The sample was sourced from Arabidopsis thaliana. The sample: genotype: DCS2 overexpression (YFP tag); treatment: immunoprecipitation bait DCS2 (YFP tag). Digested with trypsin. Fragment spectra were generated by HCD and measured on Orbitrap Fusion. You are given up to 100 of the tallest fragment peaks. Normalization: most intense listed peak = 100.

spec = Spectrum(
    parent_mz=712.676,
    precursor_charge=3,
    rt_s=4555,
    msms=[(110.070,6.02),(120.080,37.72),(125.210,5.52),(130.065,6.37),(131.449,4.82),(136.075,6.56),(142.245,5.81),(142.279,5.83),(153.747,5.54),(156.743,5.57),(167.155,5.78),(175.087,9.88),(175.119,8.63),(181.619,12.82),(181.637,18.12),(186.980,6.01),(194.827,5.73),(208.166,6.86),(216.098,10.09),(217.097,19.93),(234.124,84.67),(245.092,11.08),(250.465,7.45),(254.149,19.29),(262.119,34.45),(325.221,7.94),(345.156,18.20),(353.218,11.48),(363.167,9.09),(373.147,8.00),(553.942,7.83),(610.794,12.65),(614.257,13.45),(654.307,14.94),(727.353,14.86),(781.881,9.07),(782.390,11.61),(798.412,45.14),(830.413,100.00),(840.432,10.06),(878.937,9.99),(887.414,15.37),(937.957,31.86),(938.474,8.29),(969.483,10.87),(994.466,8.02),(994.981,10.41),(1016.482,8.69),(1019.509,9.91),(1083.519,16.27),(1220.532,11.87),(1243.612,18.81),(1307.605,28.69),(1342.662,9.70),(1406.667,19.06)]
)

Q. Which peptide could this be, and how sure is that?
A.
1. NFTNPGVVSHNEILEM[Oxidation]YR | 99%

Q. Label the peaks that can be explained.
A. 110.070 (H immonium) | 120.080 (F immonium) | 136.075 (Y immonium) | 175.119 (y1) | 216.098 (int(TN)) | 234.124 (a2) | 245.092 (b2-NH3) | 254.149 (int(PGV)) | 262.119 (b2) | 345.156 (b3-H2O) | 353.218 (int(PGVV)) | 363.167 (b3) | 610.794 (y9^2) | 614.257 (y4) | 654.307 (y10^2) | 727.353 (y5) | 781.881 (y13^2) | 782.390 (y13^2 isotope) | 798.412 (y14-CH4SO^2) | 830.413 (y14^2) | 840.432 (y6) | 937.957 (y16^2) | 969.483 (y7) | 1083.519 (y8) | 1243.612 (y10-CH4SO) | 1307.605 (y10) | 1406.667 (y11)

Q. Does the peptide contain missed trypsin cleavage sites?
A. Zero missed sites.

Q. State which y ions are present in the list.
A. y1, y4, y5, y6, y7, y8, y9, y10, y11, y13, y14 and y16.

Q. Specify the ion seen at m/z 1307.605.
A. That's y10 at m/z 1307.605, in other words the last 10 residues (SHNEILEMYR), charge 1+.